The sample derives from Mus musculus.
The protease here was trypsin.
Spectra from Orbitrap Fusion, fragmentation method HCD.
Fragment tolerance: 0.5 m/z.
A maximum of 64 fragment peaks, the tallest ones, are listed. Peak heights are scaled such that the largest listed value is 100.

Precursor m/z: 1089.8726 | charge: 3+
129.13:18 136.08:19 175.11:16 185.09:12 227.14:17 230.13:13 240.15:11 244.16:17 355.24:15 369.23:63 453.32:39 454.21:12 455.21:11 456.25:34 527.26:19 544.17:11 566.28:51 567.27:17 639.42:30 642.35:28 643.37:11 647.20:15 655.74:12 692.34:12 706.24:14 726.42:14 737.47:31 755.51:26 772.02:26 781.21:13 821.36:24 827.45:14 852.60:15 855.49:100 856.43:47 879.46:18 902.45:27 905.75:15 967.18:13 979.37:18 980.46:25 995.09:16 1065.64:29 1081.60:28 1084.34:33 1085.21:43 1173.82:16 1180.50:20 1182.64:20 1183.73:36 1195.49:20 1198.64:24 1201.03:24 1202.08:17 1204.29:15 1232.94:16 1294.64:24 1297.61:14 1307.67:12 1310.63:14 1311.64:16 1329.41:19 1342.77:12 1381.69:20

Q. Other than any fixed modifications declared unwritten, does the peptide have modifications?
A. No modification to report.

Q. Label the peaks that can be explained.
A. 175.11 -> y1 | 369.23 -> y3 | 456.25 -> y4 | 527.26 -> y5 | 642.35 -> y6 | 755.51 -> y7 | 902.45 -> y8 | 1065.64 -> y9 | 1180.50 -> y10 | 1294.64 -> y11 | 1381.69 -> y12 | 355.24 -> b3 | 639.42 -> b6 | 726.42 -> b7 | 855.49 -> b8 | 1081.60 -> b10 | 1182.64 -> b11 | 1310.63 -> b12 | 781.21 -> b14++ | 1183.73 -> b21++ | 1085.21 -> y19-H2O++ | 772.02 -> b14-H2O++ | 129.13 -> a1 | 827.45 -> a8 | 737.47 -> b13++ or y7-H2O | 136.08 -> imm. Y | 643.37 -> y6 isotope | 856.43 -> b8 isotope

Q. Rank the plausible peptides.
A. RVVANVSEPETQYSVLNSNDYFIDASPPR
Confidence in the match: firm, 99%

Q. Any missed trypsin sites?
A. 1 (after R1).

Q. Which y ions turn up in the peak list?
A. y1, y3, y4, y5, y6, y7, y8, y9, y10, y11 and y12.

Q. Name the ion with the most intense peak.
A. m/z 855.49 represents b8, namely the first 8 residues (RVVANVSE), charge 1+.